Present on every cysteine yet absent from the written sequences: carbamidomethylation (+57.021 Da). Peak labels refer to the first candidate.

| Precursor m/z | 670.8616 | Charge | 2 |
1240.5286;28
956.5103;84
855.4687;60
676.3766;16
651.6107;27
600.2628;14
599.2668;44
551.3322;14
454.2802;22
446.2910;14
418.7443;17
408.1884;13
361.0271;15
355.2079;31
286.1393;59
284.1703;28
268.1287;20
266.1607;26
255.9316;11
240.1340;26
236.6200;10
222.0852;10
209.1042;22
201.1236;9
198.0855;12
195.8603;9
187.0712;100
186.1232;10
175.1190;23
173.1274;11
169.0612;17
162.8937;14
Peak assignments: 284.1703 y_2 +HK, 355.2079 y_3 +A, 454.2802 y_4 +V, 855.4687 y_8, 956.5103 y_9 +T, 187.0712 b_2 +EG, 286.1393 b_3 +V, 266.1607 y_2-18, 169.0612 b_2-18, 268.1287 b_3-18, 173.1274 internal-VT-28, 201.1236 internal-VT, 209.1042 internal-AH
Ranking:
1. EGVVTSVNTVAHK (prob. 99%)
Mods: none | Precursor error: -0.7 ppm | Matched intensity: 60% | Bond coverage: 7 of 12 | Neutral mass: 1339.709 Da | Residues the ladder does not order: E1-G2, S6-T9, H12-K13

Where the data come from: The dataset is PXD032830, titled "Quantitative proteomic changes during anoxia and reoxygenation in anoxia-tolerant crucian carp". Experimental condition: organism: Carassius carassius. The digestion used trypsin. Analysis was carried out on Q Exactive.